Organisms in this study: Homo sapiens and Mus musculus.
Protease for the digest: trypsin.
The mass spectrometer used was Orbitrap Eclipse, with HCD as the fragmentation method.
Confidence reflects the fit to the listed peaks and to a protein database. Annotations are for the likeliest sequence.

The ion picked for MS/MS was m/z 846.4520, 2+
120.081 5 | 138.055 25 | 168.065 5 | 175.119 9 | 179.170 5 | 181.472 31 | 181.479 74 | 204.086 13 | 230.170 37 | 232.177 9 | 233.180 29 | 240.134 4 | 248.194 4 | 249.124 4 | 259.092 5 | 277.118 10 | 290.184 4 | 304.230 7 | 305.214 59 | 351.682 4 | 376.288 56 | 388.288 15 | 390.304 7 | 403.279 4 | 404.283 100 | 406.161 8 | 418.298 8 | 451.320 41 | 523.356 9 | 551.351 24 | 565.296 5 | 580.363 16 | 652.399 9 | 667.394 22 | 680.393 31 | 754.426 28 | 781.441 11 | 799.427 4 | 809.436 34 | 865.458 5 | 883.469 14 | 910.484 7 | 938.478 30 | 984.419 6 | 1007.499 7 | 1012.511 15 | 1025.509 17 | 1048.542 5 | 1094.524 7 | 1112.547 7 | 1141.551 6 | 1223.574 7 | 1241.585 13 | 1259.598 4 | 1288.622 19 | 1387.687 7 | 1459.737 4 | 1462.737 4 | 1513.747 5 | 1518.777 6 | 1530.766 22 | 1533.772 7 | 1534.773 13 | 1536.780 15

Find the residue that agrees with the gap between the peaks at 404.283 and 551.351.
The separation is 147.068, consistent with phenylalanine (F) at residue mass 147.068.

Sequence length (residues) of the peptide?
Peptide length = 9 residues.

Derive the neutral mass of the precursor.
The m/z less the proton mass (1.00728), all multiplied by 2, is 1690.889 Da.

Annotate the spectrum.
mz,ion
451.320,y1 +K[TMTpro]
580.363,y2 +E
667.394,y3 +S
754.426,y4 +S
883.469,y5 +E
1012.511,y6 +E
1141.551,y7 +E
1288.622,y8 +F
404.283,b1 +[TMTpro]-V
551.351,b2 +F
680.393,b3 +E
809.436,b4 +E
938.478,b5 +E
1025.509,b6 +S
1112.547,b7 +S
1241.585,b8 +E
865.458,y5-18
1007.499,b6-18
1094.524,b7-18
1223.574,b8-18
376.288,a1
523.356,a2
652.399,a3
781.441,a4
910.484,a5
249.124,FE-28 internal
259.092,EE internal
277.118,FE internal
406.161,FEE internal
120.081,immonium F
305.214,whole tag

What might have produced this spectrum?
[TMTpro]-VFEEESSEK[TMTpro]
Confidence: high

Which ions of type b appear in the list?
b1, b2, b3, b4, b5, b6, b7 and b8.

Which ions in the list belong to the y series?
y1, y2, y3, y4, y5, y6, y7 and y8.

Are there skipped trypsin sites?
Count: 0.

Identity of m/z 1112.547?
m/z 1112.547 is assigned as b7, that is, the first 7 residues (VFEEESS), charge 1+.